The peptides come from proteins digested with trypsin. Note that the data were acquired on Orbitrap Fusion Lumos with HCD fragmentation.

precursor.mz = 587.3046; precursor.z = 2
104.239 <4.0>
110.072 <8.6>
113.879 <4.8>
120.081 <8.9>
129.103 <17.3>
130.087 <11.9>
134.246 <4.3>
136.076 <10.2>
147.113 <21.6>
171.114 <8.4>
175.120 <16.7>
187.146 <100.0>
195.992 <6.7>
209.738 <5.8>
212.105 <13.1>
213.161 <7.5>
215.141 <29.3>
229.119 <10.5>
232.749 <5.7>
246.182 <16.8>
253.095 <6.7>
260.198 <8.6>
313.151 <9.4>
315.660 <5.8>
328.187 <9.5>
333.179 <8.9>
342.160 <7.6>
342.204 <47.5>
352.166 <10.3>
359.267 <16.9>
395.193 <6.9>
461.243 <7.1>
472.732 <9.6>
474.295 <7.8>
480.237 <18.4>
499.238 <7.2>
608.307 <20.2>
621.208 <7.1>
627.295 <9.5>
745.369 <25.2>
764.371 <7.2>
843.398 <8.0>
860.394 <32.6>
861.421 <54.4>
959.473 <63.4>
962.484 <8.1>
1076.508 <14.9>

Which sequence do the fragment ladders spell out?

The precursor sits at m/z 587.3046 with charge 2+, so the neutral mass is 1172.595 Da.

y series, C-terminal residue first, counted from water plus a proton (19.018):
y1 147.113: +128.095 = K
y? 333.179: +186.066 = perhaps W, or A + D, or E + G (order unknown)
y? 461.243: +128.064 = Q
y? 608.307: +147.064 = F
y? 745.369: +137.062 = H
y? 860.394: +115.025 = D
y? 959.473: +99.079 = V
From the last y ion to the intact peptide (MH+): 214.13 = perhaps L/I + T (order unknown)

Together the steps give <214.13>VDHFQ<186.066>K, with each open stretch written as its mass.

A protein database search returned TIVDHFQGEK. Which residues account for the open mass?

- TI: calculated 214.132, observed 214.13
- GE: calculated 186.064, observed 186.066
The peptide's calculated mass is 1172.583 Da.

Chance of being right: 0.99
Identified fragments: imm. H 110.072 | imm. F 120.081 | y1-H2O 129.103 | y1-NH3 130.087 | y1 147.113 | a2 187.146 | int IV 213.161 | b2 215.141 | int DH 253.095 | int IVD 328.187 | y3 333.179 | int VDH 352.166 | y4 461.243 | y8++ 480.237 | int VDHF 499.238 | y5 608.307 | y6 745.369 | y7 860.394 | y8 959.473